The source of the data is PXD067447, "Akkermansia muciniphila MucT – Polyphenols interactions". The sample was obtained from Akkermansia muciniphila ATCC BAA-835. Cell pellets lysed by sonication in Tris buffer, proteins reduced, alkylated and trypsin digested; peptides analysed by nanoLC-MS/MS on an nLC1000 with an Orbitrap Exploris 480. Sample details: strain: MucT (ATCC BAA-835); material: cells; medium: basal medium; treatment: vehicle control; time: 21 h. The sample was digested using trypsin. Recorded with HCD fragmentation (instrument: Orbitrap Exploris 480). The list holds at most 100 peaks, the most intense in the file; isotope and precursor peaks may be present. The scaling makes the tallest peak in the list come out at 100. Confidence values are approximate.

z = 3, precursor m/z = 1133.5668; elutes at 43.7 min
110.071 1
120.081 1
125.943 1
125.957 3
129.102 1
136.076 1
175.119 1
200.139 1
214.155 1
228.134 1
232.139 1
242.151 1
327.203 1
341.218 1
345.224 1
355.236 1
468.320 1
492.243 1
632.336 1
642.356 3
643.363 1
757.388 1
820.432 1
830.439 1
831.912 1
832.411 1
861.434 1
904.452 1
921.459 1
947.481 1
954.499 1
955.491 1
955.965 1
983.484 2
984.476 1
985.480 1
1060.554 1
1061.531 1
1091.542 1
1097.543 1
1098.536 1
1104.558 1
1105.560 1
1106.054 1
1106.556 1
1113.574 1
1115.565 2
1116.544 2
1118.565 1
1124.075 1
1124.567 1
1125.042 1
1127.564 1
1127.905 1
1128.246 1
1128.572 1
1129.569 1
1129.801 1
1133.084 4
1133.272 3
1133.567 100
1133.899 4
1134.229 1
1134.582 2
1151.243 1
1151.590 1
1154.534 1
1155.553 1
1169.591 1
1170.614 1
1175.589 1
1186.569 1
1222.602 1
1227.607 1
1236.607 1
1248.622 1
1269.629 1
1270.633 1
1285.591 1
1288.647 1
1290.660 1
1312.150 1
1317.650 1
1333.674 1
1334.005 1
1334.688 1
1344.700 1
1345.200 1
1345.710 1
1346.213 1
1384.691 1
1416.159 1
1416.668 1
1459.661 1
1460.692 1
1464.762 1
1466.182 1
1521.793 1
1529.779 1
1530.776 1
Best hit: NLIMNFQGLRFEKPGN[Deamidated]YSIDLTVDGELASR
Reliability: 55%
Runners-up: NLIMNFQGLR[Deamidated]FEKPGNYSIDLTVDGELASR, 15%; other, 30%
The site of the modification is ambiguous.
Precursor neutral mass: 3397.679 Da
Identified fragments (first sequence): precursor(3+) (1133.567); precursor(3+) iso1 (1133.899); precursor(3+) iso2 (1134.229); y_1 (175.119); precursor-H2O(3+) (1127.564); precursor-H2O(3+) iso1 (1127.905); b_3 (341.218); y_20-H2O(2+) (1097.543); b_2 (228.134); y_6 (632.336); precursor-H2O(3+) iso2 (1128.246); y_24(2+) (1333.674); y_11 (1175.589); F immonium (120.081); a_2 (200.139); Y immonium (136.076); y_9 (947.481); y_10 (1060.554); precursor-H2O(3+) iso3 (1128.572); y_17(2+) (904.452); b_7 (861.434); y_23(2+) (1269.629)